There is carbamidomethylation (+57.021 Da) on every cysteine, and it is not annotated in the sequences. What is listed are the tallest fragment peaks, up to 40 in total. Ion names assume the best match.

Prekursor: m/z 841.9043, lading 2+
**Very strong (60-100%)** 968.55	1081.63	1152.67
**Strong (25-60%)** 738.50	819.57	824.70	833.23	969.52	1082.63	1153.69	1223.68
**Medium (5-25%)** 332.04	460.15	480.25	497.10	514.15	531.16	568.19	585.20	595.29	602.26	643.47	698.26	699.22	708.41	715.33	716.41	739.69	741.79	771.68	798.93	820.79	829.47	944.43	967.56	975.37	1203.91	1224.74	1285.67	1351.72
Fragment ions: y4 (480.25) | y5 (595.29) | y6 (708.41) | y8 (968.55) | y9 (1081.63) | y10 (1152.67) | y11 (1223.68) | y12 (1351.72) | b3 (332.04) | b4 (460.15) | b5 (531.16) | b6 (602.26) | b7 (715.33) | b9 (975.37) | b5-NH3 (514.15) | b6-NH3 (585.20) | b7-NH3 (698.26) | prec-H2O^2 (833.23) | b7-NH3 13C (699.22) | b7 13C (716.41) | y8 13C (969.52) | y9 13C (1082.63) | y10 13C (1153.69) | y11 13C (1224.74)
First choice: CGNQAAIMELDDTLK(+4.03), probability 0.99
Mods: a SILAC label on K15; Molecular formula: C68H111[2H]4N19O26S2; Mass error: -0.8 ppm; Matched intensity: 72%; Measured neutral mass: 1681.794 Da; Stretches of unproven order: C1-N3, M8-E9, D12-K15

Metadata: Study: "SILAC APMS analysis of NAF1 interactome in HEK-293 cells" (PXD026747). Sample from Homo sapiens. Experimental condition: strain: Flp-In T-REx 293; material: cells; time: 3 h induction. The peptides come from proteins digested with trypsin. MS used: LTQ Orbitrap Elite. Expect fragment mass errors of up to 0.5 m/z.